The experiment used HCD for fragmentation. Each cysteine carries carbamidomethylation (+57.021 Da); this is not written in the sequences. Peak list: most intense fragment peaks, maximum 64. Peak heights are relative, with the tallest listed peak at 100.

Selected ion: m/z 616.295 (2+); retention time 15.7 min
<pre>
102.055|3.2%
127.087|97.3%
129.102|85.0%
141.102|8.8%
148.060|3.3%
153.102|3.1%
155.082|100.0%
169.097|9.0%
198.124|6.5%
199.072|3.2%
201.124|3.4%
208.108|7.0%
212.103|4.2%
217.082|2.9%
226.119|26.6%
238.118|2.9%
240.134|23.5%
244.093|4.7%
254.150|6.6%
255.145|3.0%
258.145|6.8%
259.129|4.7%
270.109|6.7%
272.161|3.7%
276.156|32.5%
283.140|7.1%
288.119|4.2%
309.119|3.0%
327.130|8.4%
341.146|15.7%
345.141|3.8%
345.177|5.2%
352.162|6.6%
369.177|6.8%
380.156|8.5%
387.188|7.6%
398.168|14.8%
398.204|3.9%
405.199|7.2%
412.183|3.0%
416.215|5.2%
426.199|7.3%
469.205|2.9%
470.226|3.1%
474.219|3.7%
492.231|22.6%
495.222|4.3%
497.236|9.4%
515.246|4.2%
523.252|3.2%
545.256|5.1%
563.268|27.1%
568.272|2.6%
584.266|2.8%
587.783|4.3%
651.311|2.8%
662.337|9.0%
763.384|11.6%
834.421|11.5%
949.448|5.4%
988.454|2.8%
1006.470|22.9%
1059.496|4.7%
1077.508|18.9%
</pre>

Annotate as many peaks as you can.
mz,ion
148.060,y1 +E
276.156,y2 +K
405.199,y3 +E
492.231,y4 +S
563.268,y5 +A
662.337,y6 +V
763.384,y7 +T
834.421,y8 +A
949.448,y9 +D
1006.470,y10 +G
1077.508,y11 +A
587.783,y12^2 +P
155.082,b2 +GP
226.119,b3 +A
283.140,b4 +G
398.168,b5 +D
469.205,b6 +A
258.145,y2-18
259.129,y2-17
387.188,y3-18
474.219,y4-18
545.256,y5-18
988.454,y10-18
495.222,y10-17^2
1059.496,y11-18
208.108,b3-18
380.156,b5-18
651.311,b8-18
127.087,a2
198.124,a3
255.145,a4
141.102,internal-PA-28
169.097,internal-PA
199.072,internal-SE-18
201.124,internal-TV
217.082,internal-SE
244.093,internal-AGD
254.150,internal-ATV-18
270.109,internal-DAT-18
272.161,internal-ATV
288.119,internal-DAT
341.146,internal-PAGD
345.141,internal-GDAT
345.177,internal-SEK
412.183,internal-PAGDA
416.215,internal-ASEK
102.055,E immonium

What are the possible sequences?
GPAGDATVASEKE (0.99)

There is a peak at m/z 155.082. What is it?
The peak at m/z 155.082 belongs to b2, i.e. the first 2 residues (GP), charge 1+.

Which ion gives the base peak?
The peak at m/z 155.082 belongs to b2, i.e. the first 2 residues (GP), charge 1+.

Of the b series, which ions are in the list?
b2, b3, b4, b5 and b6.

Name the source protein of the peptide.
Neutral amino acid transporter B(0) (SLC1A5, Q15758), residues 526 to 538.